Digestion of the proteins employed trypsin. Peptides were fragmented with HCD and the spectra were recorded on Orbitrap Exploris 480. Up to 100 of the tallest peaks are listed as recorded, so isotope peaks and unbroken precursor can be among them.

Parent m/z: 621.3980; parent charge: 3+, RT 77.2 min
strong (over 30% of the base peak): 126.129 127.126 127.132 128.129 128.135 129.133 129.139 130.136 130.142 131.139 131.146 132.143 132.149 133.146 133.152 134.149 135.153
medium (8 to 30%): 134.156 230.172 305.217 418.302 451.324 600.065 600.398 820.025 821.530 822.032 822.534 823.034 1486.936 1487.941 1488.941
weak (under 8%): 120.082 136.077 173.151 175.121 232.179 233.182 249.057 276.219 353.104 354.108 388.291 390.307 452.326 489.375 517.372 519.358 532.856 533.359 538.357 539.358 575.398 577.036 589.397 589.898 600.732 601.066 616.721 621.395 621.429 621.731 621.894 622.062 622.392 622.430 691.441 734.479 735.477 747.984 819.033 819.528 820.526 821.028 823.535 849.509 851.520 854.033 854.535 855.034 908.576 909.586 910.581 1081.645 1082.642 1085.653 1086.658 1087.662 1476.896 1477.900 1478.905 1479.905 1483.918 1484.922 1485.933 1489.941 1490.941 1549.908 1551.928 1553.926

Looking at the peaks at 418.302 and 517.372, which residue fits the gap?
gap=99.070; residue=valine (V); residue mass=99.068

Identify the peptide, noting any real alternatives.
[TMTpro]-IVK[TMTpro]DLM[Oxidation]SK[TMTpro]
Estimated probability: 99%

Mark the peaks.
* 126.129 = reporter
* 127.126 = reporter
* 127.132 = reporter
* 128.129 = reporter
* 128.135 = reporter
* 129.133 = reporter
* 129.139 = reporter
* 130.136 = reporter
* 130.142 = reporter
* 131.139 = reporter
* 131.146 = reporter
* 132.143 = reporter
* 132.149 = reporter
* 133.146 = reporter
* 133.152 = reporter
* 134.149 = reporter
* 134.156 = reporter
* 135.153 = reporter
* 305.217 = intact tag
* 390.307 = a(1)
* 418.302 = b(1)
* 451.324 = y(1)
* 452.326 = y(1) 13C
* 489.375 = a(2)
* 517.372 = b(2)
* 532.856 = b(4)²⁺
* 533.359 = b(4)²⁺ 13C
* 538.357 = y(2)
* 539.358 = y(2) 13C
* 589.397 = b(5)²⁺
* 600.065 = p-CH4SO³⁺
* 600.398 = p-CH4SO³⁺ 13C
* 600.732 = p-CH4SO³⁺ 13C2
* 601.066 = p-CH4SO³⁺ 13C3
* 621.395 = p³⁺
* 621.731 = p³⁺ 13C
* 622.062 = p³⁺ 13C2
* 734.479 = y(4)-CH4SO
* 735.477 = y(4)-CH4SO 13C
* 849.509 = y(5)-CH4SO

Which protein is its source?
Phosphoglycerate kinase 1 (Pgk1, P09411), residues 265 to 272 (shared; other genes: 1).

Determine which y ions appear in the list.
y1 and y2.

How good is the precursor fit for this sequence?
Calculation gives m/z 621.3916, hence an error of +10.4 ppm.